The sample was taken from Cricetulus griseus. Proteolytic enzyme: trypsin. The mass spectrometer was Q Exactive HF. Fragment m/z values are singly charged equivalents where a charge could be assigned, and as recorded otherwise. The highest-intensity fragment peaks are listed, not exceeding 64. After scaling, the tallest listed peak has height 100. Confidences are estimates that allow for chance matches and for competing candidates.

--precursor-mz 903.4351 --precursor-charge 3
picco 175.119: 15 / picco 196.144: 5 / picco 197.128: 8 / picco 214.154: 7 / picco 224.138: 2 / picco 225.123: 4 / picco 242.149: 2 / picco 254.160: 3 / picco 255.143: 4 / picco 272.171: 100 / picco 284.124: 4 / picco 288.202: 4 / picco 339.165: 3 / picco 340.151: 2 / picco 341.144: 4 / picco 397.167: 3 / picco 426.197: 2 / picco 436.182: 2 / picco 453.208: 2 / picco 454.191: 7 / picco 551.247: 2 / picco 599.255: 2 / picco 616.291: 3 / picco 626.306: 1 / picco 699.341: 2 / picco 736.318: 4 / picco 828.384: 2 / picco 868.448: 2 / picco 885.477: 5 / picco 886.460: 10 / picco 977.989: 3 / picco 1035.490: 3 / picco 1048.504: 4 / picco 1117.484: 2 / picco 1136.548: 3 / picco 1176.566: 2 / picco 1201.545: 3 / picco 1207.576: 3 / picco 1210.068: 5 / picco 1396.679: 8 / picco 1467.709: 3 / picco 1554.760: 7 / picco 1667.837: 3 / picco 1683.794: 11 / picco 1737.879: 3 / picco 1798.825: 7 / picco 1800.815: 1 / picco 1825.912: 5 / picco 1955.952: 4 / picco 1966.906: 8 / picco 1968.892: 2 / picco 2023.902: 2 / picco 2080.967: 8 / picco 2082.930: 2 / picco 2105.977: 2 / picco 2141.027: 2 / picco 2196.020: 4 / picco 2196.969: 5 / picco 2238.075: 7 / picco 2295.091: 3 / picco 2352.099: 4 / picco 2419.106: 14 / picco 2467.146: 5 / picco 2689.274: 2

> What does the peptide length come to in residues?
Its length is 25 residues.

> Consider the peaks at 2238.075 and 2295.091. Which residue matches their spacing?
Subtraction gives 57.016, which matches the residue mass of glycine (G) (57.021).

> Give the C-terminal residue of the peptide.
Arginine, symbol R.

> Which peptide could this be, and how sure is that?
QLDGGPADESAPRPVQYVENTPDPR, 99%

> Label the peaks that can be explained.
175.119	y1
197.128	internal-PV
214.154	a2
224.138	b2-H2O
225.123	b2-NH3
242.149	b2
254.160	y2-H2O
255.143	y2-NH3
272.171	y2
284.124	internal-PAD
339.165	b3-H2O
340.151	b3-NH3
341.144	internal-GPAD
397.167	b4-NH3
453.208	b5-H2O
454.191	b5-NH3
551.247	b6-NH3
699.341	y6
736.318	b8-H2O
828.384	y7
977.989	y17^2+
1035.490	y18^2+
1176.566	y22^2+
1201.545	y10-NH3
1210.068	b23-H2O^2+
1396.679	y12-H2O
1667.837	y14
1825.912	y16
2105.977	b20-H2O
2141.027	y19
2238.075	y20
2295.091	y21
2352.099	y22
2419.106	b23-H2O
2467.146	y23

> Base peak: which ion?
The annotation at m/z 272.171 is y2, which stands for the last 2 residues (PR), charge 1+.